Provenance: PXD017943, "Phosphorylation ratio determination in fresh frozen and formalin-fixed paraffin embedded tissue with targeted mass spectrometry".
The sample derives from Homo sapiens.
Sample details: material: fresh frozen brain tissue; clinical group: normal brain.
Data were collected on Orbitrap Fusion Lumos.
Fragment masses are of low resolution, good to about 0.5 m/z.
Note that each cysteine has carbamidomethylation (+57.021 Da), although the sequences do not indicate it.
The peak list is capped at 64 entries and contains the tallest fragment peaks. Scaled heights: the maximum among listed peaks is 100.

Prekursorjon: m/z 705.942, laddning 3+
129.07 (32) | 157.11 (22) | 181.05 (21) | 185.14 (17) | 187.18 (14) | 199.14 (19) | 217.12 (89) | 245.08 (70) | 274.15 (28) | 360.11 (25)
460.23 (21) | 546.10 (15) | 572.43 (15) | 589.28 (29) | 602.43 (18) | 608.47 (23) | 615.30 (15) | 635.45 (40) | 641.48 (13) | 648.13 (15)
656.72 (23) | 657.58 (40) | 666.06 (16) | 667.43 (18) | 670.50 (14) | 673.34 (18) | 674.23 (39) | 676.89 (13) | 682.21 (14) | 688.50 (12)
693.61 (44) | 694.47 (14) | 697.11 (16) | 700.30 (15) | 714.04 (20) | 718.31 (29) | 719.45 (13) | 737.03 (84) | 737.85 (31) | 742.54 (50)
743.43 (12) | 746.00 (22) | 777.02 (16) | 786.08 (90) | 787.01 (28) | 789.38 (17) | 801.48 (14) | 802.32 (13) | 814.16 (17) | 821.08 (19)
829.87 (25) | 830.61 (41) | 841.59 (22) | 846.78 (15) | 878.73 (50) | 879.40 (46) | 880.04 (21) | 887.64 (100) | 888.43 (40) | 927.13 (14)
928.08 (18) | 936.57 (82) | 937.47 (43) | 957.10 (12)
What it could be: {"DEDGESGGQRS[Phospho]EAEEGEVR": "very strong, 98%"}
Formula: C77H123N26O42P; Matched intensity: 44%; Backbone bonds with an ion: 10 of 18; Protein's organism: Homo sapiens; Order not shown by the fragments: D1-E2, G4-E5, G8-E12, G16-E17, V18-R19
Labelled peaks:
129.07 (32) ? | 157.11 (22) y1-H2O | 181.05 (21) ? | 185.14 (17) ? | 187.18 (14) ? | 199.14 (19) ? | 217.12 (89) a2 | 245.08 (70) b2 | 274.15 (28) y2 | 360.11 (25) b3
460.23 (21) y4 | 546.10 (15) b5 | 572.43 (15) y10-H3PO4++ | 589.28 (29) y5 | 602.43 (18) ? | 608.47 (23) ? | 615.30 (15) ? | 635.45 (40) ? | 641.48 (13) ? | 648.13 (15) ?
656.72 (23) ? | 657.58 (40) ? | 666.06 (16) ? | 667.43 (18) ? | 670.50 (14) ? | 673.34 (18) prec-H3PO4+++ | 674.23 (39) ? | 676.89 (13) ? | 682.21 (14) ? | 688.50 (12) ?
693.61 (44) ? | 694.47 (14) ? | 697.11 (16) ? | 700.30 (15) ? | 714.04 (20) y12++ | 718.31 (29) y6 | 719.45 (13) y6 isotope | 737.03 (84) y14-H3PO4++ | 737.85 (31) ? | 742.54 (50) y13++
743.43 (12) ? | 746.00 (22) ? | 777.02 (16) ? | 786.08 (90) y14++ | 787.01 (28) ? | 789.38 (17) y7 | 801.48 (14) y15-H3PO4++ | 802.32 (13) ? | 814.16 (17) ? | 821.08 (19) ?
829.87 (25) y16-H3PO4++ | 830.61 (41) ? | 841.59 (22) ? | 846.78 (15) ? | 878.73 (50) y16++ | 879.40 (46) ? | 880.04 (21) ? | 887.64 (100) ? | 888.43 (40) ? | 927.13 (14) ?
928.08 (18) ? | 936.57 (82) y17++ | 937.47 (43) ? | 957.10 (12) ?